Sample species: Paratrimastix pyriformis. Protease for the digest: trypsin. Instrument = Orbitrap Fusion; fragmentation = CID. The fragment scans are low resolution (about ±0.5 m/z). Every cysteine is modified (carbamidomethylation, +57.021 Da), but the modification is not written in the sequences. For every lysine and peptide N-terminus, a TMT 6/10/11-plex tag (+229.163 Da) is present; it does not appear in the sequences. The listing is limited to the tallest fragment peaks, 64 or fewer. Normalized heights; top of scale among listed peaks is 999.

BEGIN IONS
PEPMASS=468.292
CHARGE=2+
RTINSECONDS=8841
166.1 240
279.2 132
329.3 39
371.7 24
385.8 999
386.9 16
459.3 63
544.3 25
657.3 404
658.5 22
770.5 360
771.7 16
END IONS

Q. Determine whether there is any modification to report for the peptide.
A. No, there is none to report.

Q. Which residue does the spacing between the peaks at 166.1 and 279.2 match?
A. Gap: 113.1 | Match: leucine or isoleucine (L/I) | Residue mass: 113.1

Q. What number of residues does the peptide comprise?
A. The peptide is 7 residues long.

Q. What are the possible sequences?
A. GSIGLIF (confident)

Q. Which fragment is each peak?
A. 657.3 = b_5, 770.5 = b_6, 166.1 = y_1, 279.2 = y_2, 544.3 = b_4, 658.5 = b_5 M+1

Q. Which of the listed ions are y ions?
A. y1 and y2.